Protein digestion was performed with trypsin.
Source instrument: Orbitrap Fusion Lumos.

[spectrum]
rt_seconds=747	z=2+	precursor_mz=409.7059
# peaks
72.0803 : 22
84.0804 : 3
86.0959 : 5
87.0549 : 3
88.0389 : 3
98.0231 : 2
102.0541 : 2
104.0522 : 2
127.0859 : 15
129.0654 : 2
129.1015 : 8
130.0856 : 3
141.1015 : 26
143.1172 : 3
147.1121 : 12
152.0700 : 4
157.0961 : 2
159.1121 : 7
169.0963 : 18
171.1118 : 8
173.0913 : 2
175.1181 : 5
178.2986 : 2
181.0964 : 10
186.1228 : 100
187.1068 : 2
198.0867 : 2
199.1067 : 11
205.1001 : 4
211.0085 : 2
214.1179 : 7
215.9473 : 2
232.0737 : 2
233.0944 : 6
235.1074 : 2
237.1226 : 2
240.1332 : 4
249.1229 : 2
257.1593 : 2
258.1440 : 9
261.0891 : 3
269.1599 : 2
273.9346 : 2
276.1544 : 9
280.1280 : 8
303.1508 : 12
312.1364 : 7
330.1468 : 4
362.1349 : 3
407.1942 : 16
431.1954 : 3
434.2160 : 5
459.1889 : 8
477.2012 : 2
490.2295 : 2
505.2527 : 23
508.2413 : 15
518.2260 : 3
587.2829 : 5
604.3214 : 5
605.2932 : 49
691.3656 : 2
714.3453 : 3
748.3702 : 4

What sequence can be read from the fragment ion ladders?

The 2+ precursor at m/z 409.7059 corresponds to a neutral mass of 817.397 Da.

y ladder as read from the C-terminus, with water plus a proton (19.018) as the base:
y1 147.1121: +128.0943 = K
y2 276.1544: +129.0423 = E
y3 407.1942: +131.0398 = M
y4 508.2413: +101.0471 = T
y5 605.2932: +97.0519 = P
Delta (MH+ - last y): 213.11 = tentatively G + R, or N + V, order unknown

So far the sequence reads <213.11>PTMEK, with masses in place of the unread parts.

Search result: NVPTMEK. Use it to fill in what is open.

Gap 213.11 -> NV (213.111)
Calculated mass 817.400 Da; observed 817.397 Da.

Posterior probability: 0.99
Fragment matches: 72.0803 [imm. V], 84.0804 [imm. K-NH3], 87.0549 [a1], 102.0541 [imm. E], 104.0522 [imm. M], 129.1015 [y1-H2O], 130.0856 [y1-NH3], 147.1121 [y1], 171.1118 [PT-CO internal], 181.0964 [PT-H2O internal], 186.1228 [a2], 199.1067 [PT internal], 205.1001 [TM-CO internal], 214.1179 [b2], 233.0944 [TM internal], 258.1440 [y2-H2O], 261.0891 [ME internal], 276.1544 [y2], 303.1508 [y5^2], 312.1364 [PTM-H2O internal], 330.1468 [PTM internal], 362.1349 [TME internal], 407.1942 [y3], 459.1889 [PTME internal], 490.2295 [y4-H2O], 508.2413 [y4], 587.2829 [y5-H2O], 605.2932 [y5]